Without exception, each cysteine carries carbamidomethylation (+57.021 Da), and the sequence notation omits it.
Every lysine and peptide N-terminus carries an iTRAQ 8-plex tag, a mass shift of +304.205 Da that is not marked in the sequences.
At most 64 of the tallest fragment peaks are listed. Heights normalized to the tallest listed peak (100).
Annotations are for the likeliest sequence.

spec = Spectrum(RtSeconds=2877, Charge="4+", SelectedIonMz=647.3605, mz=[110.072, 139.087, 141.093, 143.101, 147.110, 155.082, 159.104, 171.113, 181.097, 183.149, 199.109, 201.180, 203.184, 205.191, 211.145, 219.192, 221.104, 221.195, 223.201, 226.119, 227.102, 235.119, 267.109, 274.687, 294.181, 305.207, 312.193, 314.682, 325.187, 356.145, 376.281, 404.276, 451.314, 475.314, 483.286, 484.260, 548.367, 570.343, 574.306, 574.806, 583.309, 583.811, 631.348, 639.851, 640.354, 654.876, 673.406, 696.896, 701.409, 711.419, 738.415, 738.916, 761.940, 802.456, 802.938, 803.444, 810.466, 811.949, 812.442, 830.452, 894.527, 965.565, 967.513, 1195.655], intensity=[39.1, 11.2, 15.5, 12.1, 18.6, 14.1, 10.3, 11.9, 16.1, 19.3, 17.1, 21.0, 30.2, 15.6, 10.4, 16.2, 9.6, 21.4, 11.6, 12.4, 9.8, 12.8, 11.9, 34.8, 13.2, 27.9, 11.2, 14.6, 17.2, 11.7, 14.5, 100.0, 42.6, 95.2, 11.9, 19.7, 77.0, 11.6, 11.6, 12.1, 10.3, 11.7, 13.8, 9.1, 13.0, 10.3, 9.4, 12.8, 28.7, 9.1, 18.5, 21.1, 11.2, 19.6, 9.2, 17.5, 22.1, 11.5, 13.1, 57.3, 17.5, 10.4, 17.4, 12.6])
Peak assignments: no ion series assigned
Best hit: unknown
Neutral mass: 2585.413 Da

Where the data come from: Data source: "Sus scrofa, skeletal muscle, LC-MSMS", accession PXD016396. Sample origin: Sus scrofa domesticus. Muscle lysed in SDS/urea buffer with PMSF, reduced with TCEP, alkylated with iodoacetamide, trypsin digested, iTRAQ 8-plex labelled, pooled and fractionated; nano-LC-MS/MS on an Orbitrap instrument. The sample: run type: fraction series; strain: Duroc x Landrace x Large White crossbred; material: longissimus dorsi skeletal muscle; multiplexed diets: control (1.31% lysine), lysine deficiency (0.83% lysine), lysine rescue, pooled reference; fraction: 12. For digestion, trypsin was used. Recorded with HCD fragmentation (instrument: Orbitrap Fusion).